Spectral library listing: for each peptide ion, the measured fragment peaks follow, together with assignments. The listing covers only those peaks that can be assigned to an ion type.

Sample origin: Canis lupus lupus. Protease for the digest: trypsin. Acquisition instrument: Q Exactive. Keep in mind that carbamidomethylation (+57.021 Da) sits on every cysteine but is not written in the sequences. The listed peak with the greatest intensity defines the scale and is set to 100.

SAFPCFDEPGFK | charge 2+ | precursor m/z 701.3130
```text
102.055 = 5 "imm(E)"
120.081 = 100 "imm(F)"
129.102 = 6 "y1-18"
130.086 = 4 "y1-17"
131.081 = 6 "a2"
133.043 = 4 "imm(C(cam))"
147.112 = 8 "y1"
159.076 = 9 "b2"
230.095 = 7 "int. PC-28"
258.089 = 12 "int. PC"
448.254 = 28 "y4"
520.186 = 4 "int. PCFD"
548.740 = 29 "y9^2"
559.286 = 3 "y5-18"
577.297 = 5 "y5"
622.276 = 4 "y10^2"
649.226 = 6 "int. PCFDE"
692.322 = 7 "y6"
839.390 = 15 "y7"
999.418 = 15 "y8"
1096.472 = 26 "y9"
```
Chance of being right: 99%

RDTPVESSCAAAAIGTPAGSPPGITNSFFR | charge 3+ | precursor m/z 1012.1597
```text
226.116 = 7 "int. PAG"
313.150 = 11 "int. PAGS"
552.239 = 26 "b10^2"
568.295 = 66 "y10^2"
587.760 = 36 "b11^2"
614.275 = 12 "b12-18^2"
623.279 = 50 "b12^2"
658.799 = 30 "b13^2"
698.344 = 17 "b6"
715.358 = 5 "y14-18^2"
715.849 = 7 "y14-17^2"
724.364 = 29 "y14^2"
743.855 = 6 "b15^2"
771.370 = 11 "y6"
785.374 = 6 "b7"
1038.536 = 26 "y9"
1103.483 = 9 "b10"
1135.587 = 84 "y10"
1174.513 = 18 "b11"
1222.620 = 14 "y11"
1245.552 = 14 "b12"
1279.643 = 26 "y12"
1316.587 = 52 "b13"
1350.665 = 15 "y13"
1401.683 = 7 "a14"
1429.672 = 34 "b14"
1447.726 = 100 "y14"
1486.682 = 14 "b15"
1548.766 = 6 "y15"
1549.762 = 7 "y15 M+1"
1569.722 = 12 "b16-18"
1587.758 = 51 "b16"
1605.794 = 37 "y16"
1881.884 = 6 "b20-18"
1899.874 = 10 "b20"
1900.885 = 15 "b20 M+1"
```
Chance of being right: 99%